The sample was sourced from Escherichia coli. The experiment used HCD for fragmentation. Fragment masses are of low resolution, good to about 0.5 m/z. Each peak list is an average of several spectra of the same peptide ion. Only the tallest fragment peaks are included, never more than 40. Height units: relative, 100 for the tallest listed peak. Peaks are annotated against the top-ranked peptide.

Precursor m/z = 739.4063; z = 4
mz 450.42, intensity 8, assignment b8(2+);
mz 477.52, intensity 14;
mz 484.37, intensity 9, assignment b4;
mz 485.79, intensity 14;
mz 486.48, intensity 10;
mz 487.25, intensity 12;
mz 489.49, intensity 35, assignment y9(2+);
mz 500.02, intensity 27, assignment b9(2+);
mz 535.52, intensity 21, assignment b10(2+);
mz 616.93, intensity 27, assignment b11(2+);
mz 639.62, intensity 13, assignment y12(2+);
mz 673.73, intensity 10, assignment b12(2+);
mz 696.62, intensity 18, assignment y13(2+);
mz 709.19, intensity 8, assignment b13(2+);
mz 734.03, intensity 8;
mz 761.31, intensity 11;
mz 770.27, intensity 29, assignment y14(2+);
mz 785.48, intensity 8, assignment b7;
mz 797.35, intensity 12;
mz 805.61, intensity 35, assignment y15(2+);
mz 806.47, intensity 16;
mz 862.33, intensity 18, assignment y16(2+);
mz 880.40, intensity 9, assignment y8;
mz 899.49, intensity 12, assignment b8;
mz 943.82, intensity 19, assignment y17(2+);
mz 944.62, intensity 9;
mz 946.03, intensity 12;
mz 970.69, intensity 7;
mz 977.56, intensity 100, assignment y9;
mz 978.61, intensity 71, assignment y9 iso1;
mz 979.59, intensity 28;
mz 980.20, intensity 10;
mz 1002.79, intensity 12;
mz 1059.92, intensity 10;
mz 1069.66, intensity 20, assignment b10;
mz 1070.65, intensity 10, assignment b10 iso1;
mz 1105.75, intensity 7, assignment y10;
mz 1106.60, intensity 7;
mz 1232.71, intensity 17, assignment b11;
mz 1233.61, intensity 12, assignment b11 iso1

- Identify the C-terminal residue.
  R (arginine).

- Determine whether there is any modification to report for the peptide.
  Yes: oxidation on M7.

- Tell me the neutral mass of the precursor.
  2953.596 Da = 4 × (m/z − 1.00728).

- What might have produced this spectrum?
  LTLRPGM[+15.9949]NVAYLAFNTAKPPLNNPAVR
Confidence in the match: near certain
Other possibilities: none found